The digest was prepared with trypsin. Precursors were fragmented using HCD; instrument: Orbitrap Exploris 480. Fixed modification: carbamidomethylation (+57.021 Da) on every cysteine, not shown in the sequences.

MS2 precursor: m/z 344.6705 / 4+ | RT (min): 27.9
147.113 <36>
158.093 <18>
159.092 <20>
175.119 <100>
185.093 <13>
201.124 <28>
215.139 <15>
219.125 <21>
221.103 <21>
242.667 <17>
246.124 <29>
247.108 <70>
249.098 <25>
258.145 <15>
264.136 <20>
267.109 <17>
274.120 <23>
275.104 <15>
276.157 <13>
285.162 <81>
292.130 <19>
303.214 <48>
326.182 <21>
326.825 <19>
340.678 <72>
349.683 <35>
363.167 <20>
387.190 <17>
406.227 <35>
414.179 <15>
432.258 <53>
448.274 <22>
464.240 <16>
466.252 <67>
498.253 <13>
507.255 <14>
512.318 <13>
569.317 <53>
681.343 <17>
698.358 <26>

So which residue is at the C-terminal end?
Arginine (R).

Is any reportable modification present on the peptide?
Nope.

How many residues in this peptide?
Length: 11 residues.

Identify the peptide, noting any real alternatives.
QYASDLEHEKR [0.99]

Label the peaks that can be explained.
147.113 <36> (?)
158.093 <18> (y1-NH3)
159.092 <20> (?)
175.119 <100> (y1)
185.093 <13> (?)
201.124 <28> (?)
215.139 <15> (?)
219.125 <21> (?)
221.103 <21> (?)
242.667 <17> (?)
246.124 <29> (?)
247.108 <70> (?)
249.098 <25> (internal-EH-H2O)
258.145 <15> (internal-EK)
264.136 <20> (a2)
267.109 <17> (internal-EH)
274.120 <23> (b2-H2O)
275.104 <15> (b2-NH3)
276.157 <13> (y4-H2O^2)
285.162 <81> (y4^2)
292.130 <19> (b2)
303.214 <48> (y2)
326.182 <21> (?)
326.825 <19> (?)
340.678 <72> (y5-H2O^2)
349.683 <35> (y5^2)
363.167 <20> (b3)
387.190 <17> (internal-ASDL)
406.227 <35> (y6^2)
414.179 <15> (?)
432.258 <53> (y3)
448.274 <22> (?)
464.240 <16> (?)
466.252 <67> (?)
498.253 <13> (y8-H2O^2)
507.255 <14> (y8^2)
512.318 <13> (?)
569.317 <53> (y4)
681.343 <17> (?)
698.358 <26> (y5)

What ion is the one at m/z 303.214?
Ion: y2. m/z: 303.214. Corresponds to the last 2 residues (KR), charge 1+.